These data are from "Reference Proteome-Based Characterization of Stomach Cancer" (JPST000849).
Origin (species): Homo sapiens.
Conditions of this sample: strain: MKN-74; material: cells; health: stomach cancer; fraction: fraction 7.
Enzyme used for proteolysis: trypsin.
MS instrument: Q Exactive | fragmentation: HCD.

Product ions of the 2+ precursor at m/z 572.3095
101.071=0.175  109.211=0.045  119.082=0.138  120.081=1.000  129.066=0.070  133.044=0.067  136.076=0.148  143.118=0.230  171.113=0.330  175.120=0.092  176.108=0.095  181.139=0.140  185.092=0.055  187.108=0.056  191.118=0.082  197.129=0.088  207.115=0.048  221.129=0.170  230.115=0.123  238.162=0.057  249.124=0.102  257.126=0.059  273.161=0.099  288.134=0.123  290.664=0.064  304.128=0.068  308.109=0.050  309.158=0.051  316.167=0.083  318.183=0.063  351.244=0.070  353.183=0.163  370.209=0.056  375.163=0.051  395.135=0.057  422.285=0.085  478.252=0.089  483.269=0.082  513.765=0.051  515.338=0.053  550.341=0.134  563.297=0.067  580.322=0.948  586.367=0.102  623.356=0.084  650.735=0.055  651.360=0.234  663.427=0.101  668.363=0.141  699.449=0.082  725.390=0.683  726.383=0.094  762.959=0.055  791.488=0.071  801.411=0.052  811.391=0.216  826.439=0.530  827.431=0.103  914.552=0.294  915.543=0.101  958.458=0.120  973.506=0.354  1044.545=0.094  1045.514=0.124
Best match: VAFTGSTEIGR[Label:13C(6)] (0.99)
Explained intensity: 43% | Bonds covered: 8 of 10 | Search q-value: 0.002 | Taxon: Homo sapiens | Residues the ladder does not order: S6-E8
Peaks accounted for: 120.081 [immonium F] | 143.118 [a2] | 171.113 [b2] | 181.139 [y1] | 221.129 [internal-FT-28] | 238.162 [y2] | 249.124 [internal-FT] | 318.183 [b3] | 351.244 [y3] | 478.252 [y9-18^2] | 513.765 [y10-18^2] | 668.363 [y6] | 725.390 [y7] | 826.439 [y8] | 973.506 [y9] | 1044.545 [y10]